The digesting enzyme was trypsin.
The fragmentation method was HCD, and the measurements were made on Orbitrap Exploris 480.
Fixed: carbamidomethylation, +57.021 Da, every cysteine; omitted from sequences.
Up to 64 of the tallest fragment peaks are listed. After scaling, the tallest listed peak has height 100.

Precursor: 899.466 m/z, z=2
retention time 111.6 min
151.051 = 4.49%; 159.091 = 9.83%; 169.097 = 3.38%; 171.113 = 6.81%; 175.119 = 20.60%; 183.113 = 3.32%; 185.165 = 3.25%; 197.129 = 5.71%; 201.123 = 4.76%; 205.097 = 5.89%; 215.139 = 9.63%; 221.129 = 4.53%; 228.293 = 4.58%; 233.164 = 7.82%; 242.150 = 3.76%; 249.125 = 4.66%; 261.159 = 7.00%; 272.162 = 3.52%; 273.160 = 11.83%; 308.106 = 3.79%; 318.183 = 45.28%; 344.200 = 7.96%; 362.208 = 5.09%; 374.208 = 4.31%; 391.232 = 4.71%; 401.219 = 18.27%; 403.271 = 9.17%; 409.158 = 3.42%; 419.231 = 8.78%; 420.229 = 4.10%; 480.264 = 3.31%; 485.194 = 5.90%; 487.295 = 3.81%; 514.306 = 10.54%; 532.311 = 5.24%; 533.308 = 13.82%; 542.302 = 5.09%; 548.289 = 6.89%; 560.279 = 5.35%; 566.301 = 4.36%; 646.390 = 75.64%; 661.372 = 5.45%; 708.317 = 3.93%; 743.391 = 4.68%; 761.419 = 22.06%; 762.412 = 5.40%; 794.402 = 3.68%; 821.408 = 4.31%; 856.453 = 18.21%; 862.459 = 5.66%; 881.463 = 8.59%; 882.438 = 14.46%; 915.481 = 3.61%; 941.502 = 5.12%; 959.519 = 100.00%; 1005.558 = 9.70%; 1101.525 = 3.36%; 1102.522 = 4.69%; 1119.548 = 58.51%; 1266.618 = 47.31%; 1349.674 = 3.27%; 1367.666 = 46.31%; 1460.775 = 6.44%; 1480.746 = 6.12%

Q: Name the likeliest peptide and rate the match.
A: LGFLTFCPTN[+0.9840]LGTTVR (confident)

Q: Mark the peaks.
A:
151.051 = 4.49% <?>; 159.091 = 9.83% <?>; 169.097 = 3.38% <?>; 171.113 = 6.81% <b2>; 175.119 = 20.60% <y1>; 183.113 = 3.32% <int. TV-H2O>; 185.165 = 3.25% <?>; 197.129 = 5.71% <int. LT-H2O>; 201.123 = 4.76% <int. TV>; 205.097 = 5.89% <int. GF>; 215.139 = 9.63% <int. LT>; 221.129 = 4.53% <int. TF-CO>; 228.293 = 4.58% <?>; 233.164 = 7.82% <int. FL-CO>; 242.150 = 3.76% <?>; 249.125 = 4.66% <int. TF>; 261.159 = 7.00% <int. FL>; 272.162 = 3.52% <int. LGT>; 273.160 = 11.83% <?>; 308.106 = 3.79% <int. FC>; 318.183 = 45.28% <b3>; 344.200 = 7.96% <int. FLT-H2O>; 362.208 = 5.09% <int. FLT>; 374.208 = 4.31% <?>; 391.232 = 4.71% <?>; 401.219 = 18.27% <?>; 403.271 = 9.17% <?>; 409.158 = 3.42% <int. TFC>; 419.231 = 8.78% <int. GFLT>; 420.229 = 4.10% <?>; 480.264 = 3.31% <y9^2>; 485.194 = 5.90% <?>; 487.295 = 3.81% <?>; 514.306 = 10.54% <b5-H2O>; 532.311 = 5.24% <b5>; 533.308 = 13.82% <y5>; 542.302 = 5.09% <?>; 548.289 = 6.89% <?>; 560.279 = 5.35% <y10^2>; 566.301 = 4.36% <?>; 646.390 = 75.64% <y6>; 661.372 = 5.45% <b6-H2O>; 708.317 = 3.93% <?>; 743.391 = 4.68% <?>; 761.419 = 22.06% <y7>; 762.412 = 5.40% <?>; 794.402 = 3.68% <?>; 821.408 = 4.31% <b7-H2O>; 856.453 = 18.21% <?>; 862.459 = 5.66% <y8>; 881.463 = 8.59% <?>; 882.438 = 14.46% <?>; 915.481 = 3.61% <?>; 941.502 = 5.12% <y9-H2O>; 959.519 = 100.00% <y9>; 1005.558 = 9.70% <?>; 1101.525 = 3.36% <y10-H2O>; 1102.522 = 4.69% <y10-NH3>; 1119.548 = 58.51% <y10>; 1266.618 = 47.31% <y11>; 1349.674 = 3.27% <?>; 1367.666 = 46.31% <y12>; 1460.775 = 6.44% <?>; 1480.746 = 6.12% <y13>

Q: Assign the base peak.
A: mz=959.519; ion=y9; description=the last 9 residues (PTNLGTTVR), charge 1+

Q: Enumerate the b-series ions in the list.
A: b2, b3 and b5.

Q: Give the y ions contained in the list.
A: y1, y5, y6, y7, y8, y9, y10, y11, y12 and y13.